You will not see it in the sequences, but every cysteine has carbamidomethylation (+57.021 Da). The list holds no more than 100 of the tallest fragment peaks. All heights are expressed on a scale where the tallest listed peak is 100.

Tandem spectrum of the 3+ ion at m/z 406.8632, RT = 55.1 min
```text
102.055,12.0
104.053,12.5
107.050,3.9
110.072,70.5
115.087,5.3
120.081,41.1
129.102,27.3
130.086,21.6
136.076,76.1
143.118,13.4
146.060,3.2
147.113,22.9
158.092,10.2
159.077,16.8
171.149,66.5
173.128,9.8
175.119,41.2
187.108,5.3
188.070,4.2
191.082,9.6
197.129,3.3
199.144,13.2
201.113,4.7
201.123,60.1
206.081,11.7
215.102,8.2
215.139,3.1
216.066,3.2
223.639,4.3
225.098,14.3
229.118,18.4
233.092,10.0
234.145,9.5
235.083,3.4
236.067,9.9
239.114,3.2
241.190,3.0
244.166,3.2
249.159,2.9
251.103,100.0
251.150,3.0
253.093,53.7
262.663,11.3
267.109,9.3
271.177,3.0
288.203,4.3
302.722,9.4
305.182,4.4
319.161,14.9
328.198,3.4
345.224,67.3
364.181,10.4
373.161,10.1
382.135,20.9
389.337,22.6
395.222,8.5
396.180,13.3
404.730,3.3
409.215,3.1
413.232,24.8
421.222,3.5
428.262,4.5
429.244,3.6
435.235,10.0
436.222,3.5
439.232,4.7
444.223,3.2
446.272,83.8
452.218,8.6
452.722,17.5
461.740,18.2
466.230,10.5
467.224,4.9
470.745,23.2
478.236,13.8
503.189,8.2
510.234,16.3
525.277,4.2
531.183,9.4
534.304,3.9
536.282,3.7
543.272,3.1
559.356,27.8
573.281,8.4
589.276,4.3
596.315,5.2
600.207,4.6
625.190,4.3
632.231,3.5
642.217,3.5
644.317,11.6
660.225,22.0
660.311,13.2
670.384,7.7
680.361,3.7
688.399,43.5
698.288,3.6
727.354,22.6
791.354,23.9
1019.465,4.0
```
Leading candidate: DYDHEITGLR (prob. 99%)
Modified residues: none | Chemical formula: C52H79N15O19 | Mass error: +0.1 ppm | Cleavages seen: 8 of 9 | Source protein: Pancreatic adenocarcinoma up-regulated factor (ZG16B, Q96DA0) | Taxon: Homo sapiens
Assigned peaks:
mz,ion
175.12,y_1
288.20,y_2
345.22,y_3
446.27,y_4
223.64,y_4^2+
559.36,y_5
688.40,y_6
413.23,y_7^2+
470.75,y_8^2+
531.18,b_4
660.23,b_5
158.09,y_1-17
271.18,y_2-17
328.20,y_3-17
428.26,y_4-18
429.24,y_4-17
670.38,y_6-18
461.74,y_8-18^2+
543.27,y_9-18^2+
642.22,b_5-18
251.10,a_2
503.19,a_4
632.23,a_5
159.08,TG internal
197.13,IT-18 internal
215.14,IT internal
225.10,DH-28 internal
239.11,HE-28 internal
253.09,DH internal
267.11,HE internal
382.14,DHE internal
102.06,Imm-E
110.07,Imm-H
136.08,Imm-Y

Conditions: The sample was obtained from Homo sapiens. Recorded for this sample: material: saliva; clinical group: healthy; fraction: 5. Peptides were fragmented with HCD.